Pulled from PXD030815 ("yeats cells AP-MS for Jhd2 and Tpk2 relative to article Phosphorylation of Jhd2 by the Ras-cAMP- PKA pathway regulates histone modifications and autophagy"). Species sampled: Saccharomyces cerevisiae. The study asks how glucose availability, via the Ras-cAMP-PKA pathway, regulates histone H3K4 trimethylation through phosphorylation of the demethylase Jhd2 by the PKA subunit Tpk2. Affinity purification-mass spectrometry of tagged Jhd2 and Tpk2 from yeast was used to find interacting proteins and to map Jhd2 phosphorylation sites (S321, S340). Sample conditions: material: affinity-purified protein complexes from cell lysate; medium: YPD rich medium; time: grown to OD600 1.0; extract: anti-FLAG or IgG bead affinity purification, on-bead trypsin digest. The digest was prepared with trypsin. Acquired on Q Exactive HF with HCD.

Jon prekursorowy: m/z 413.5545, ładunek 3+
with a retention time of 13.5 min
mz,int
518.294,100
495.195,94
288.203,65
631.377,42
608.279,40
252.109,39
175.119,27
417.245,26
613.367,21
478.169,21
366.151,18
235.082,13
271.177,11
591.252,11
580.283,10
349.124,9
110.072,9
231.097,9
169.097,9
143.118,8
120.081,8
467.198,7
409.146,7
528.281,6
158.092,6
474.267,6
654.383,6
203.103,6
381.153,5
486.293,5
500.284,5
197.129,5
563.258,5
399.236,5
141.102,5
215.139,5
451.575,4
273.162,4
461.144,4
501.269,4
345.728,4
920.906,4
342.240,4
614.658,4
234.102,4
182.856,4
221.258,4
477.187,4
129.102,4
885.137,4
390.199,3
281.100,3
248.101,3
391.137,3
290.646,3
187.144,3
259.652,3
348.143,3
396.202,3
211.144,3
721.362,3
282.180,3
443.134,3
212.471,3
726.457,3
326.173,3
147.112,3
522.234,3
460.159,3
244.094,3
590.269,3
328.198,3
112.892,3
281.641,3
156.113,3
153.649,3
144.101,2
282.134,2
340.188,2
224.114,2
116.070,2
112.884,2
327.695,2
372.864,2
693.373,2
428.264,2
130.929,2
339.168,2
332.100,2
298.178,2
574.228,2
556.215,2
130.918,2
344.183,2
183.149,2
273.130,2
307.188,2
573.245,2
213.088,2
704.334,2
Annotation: [(175.12, "y(1) +R"), (288.20, "y(2) +I"), (417.25, "y(3) +E"), (518.29, "y(4) +T"), (259.65, "y(4)++"), (631.38, "y(5) +L"), (252.11, "b(2) +NH"), (366.15, "b(3) +N"), (495.20, "b(4) +E"), (248.10, "b(4)++"), (608.28, "b(5) +L"), (721.36, "b(6) +L"), (158.09, "y(1)-NH3"), (271.18, "y(2)-NH3"), (399.24, "y(3)-H2O"), (500.28, "y(4)-H2O"), (501.27, "y(4)-NH3"), (613.37, "y(5)-H2O"), (307.19, "y(5)-H2O++"), (726.46, "y(6)-H2O"), (235.08, "b(2)-NH3"), (348.14, "b(3)-H2O"), (349.12, "b(3)-NH3"), (477.19, "b(4)-H2O"), (478.17, "b(4)-NH3"), (590.27, "b(5)-H2O"), (591.25, "b(5)-NH3"), (704.33, "b(6)-NH3"), (224.11, "a(2)"), (467.20, "a(4)"), (580.28, "a(5)"), (693.37, "a(6)"), (187.14, "internal-LT-CO"), (197.13, "internal-LT-H2O"), (203.10, "internal-TE-CO"), (213.09, "internal-TE-H2O"), (215.14, "internal-LT"), (231.10, "internal-TE"), (244.09, "internal-NE"), (326.17, "internal-LTE-H2O"), (344.18, "internal-LTE"), (381.15, "internal-HNE"), (110.07, "H immonium")]
Best candidate: NHNELLTEIR
Reliability: near certain
Mods: none | Elemental formula: C52H87N17O18 | Error: +0.1 ppm | Matched intensity: 76% | Bonds covered: 8 of 9 | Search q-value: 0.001 | Species: Saccharomyces cerevisiae | Measured neutral mass: 1237.642 Da | Specificity: one end was not made by the enzyme